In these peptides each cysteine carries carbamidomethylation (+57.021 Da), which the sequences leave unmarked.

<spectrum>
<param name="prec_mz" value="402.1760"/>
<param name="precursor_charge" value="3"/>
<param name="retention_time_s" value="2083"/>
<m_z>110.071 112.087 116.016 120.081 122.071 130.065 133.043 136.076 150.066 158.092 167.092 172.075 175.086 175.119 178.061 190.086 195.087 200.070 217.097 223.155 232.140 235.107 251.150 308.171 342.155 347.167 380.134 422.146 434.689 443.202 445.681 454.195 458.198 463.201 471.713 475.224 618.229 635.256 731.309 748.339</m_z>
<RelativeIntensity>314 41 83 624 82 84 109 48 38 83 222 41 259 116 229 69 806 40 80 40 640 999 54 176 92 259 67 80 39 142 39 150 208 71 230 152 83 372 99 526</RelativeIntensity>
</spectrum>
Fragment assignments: immonium H = 110.07; immonium R-NH3 = 112.09; immonium F = 120.08; immonium C(cam) = 133.04; y1-NH3 = 158.09; internal-GH-CO = 167.09; y1 = 175.12; internal-GH = 195.09; internal-HL-CO = 223.16; y2 = 232.14; a2 = 235.11; internal-HL = 251.15; internal-GHL = 308.17; internal-FGH = 342.16; y3 = 347.17; y7-NH3^2+ = 434.69; y7^2+ = 443.20; y4-NH3 = 458.20; y8-NH3^2+ = 463.20; y8^2+ = 471.71; y4 = 475.22; y5-NH3 = 618.23; y5 = 635.26; y6-NH3 = 731.31; y6 = 748.34
Putative IDs:
  DFGHLCQDGR - 99%
Modified residues: only the fixed ones
Chemical formula: C49H73N17O17S
Precursor mass error: -2.4 ppm
Share of listed intensity explained: 82%
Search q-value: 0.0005
Order not fixed by the main ion series: D1-F2

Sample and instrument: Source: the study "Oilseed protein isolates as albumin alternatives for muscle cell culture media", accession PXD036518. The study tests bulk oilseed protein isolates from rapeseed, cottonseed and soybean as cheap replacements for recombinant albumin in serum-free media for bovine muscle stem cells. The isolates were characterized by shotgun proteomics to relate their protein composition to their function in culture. Experimental condition: organism: Brassica napus; material: rapeseed protein isolate; extract: alkaline extraction, acid precipitation, soluble at pH 7.2, ultrafiltration 3 kDa. Protein cleavage by trypsin. MS instrument: Orbitrap Exploris 480 | fragmentation: HCD.